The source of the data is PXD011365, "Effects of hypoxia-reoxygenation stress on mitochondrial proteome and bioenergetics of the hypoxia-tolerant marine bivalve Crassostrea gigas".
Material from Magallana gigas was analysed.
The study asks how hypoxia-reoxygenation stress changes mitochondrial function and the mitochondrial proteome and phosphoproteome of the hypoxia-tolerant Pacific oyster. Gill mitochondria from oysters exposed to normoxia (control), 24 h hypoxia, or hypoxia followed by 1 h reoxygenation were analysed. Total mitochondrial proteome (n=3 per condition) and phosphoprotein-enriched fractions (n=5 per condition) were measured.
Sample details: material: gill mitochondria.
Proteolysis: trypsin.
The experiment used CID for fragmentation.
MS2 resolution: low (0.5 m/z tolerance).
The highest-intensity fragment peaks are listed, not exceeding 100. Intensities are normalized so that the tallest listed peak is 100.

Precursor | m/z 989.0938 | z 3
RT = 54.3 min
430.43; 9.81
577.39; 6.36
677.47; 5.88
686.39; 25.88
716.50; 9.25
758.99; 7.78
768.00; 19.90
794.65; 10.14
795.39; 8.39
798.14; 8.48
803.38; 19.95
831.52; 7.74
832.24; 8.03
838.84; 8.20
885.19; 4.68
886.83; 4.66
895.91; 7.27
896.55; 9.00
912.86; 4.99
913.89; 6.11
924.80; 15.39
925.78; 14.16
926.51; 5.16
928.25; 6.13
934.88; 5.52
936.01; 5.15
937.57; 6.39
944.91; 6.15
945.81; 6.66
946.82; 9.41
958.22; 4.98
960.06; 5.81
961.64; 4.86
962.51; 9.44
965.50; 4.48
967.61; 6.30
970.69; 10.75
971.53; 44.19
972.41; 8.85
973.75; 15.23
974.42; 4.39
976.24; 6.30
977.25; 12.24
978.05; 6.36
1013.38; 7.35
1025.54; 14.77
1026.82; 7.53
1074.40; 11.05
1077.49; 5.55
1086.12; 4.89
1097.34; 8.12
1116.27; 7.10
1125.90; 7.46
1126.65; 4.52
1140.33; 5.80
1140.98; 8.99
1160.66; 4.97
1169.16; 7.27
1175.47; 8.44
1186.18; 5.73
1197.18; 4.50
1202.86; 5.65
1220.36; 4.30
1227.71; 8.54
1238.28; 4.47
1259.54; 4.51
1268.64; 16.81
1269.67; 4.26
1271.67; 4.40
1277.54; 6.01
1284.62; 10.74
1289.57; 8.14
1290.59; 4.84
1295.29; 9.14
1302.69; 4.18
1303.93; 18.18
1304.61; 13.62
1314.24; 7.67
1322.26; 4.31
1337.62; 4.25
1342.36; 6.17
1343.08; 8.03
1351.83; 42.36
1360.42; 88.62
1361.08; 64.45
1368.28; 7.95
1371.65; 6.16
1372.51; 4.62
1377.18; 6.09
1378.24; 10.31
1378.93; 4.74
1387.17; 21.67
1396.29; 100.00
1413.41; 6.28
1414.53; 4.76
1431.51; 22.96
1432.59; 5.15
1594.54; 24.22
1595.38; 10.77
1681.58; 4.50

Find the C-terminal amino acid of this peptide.
Arginine, symbol R.

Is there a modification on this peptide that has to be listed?
Yes, it is modified: dioxidation on W22 and oxidation on M23.

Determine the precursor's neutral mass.
In daltons, 2964.260, from (m/z − 1.00728) × 3.

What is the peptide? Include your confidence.
IVEADTSDDQTNAAYSGSDETW(diox)M(ox)ALAR
Probability correct: 90%

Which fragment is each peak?
y4: 430.43
y5: 577.39
y6: 795.39
y8: 1025.54
y9: 1140.33
y10: 1227.71
y11: 1284.62
y12: 1371.65
y12^2: 686.39
y13^2: 768.00
y15^2: 838.84
y16^2: 895.91
y17^2: 946.82
y21^2: 1169.16
y25^2: 1377.18
b8: 831.52
b10: 1074.40
b11: 1175.47
b12: 1289.57
b14: 1431.51
b14^2: 716.50
b15: 1594.54
b15^2: 798.14
b16: 1681.58
b19^2: 970.69
b21^2: 1086.12
b23^2: 1268.64
b26^2: 1396.29
b9-18: 928.25
b16-18^2: 832.24
b25-18^2: 1351.83
b26-18^2: 1387.17
y14^2 or a8: 803.38
b25^2 or b13: 1360.42
b12 13C: 1290.59
y12 13C: 1372.51
b14 13C: 1432.59
b15 13C: 1595.38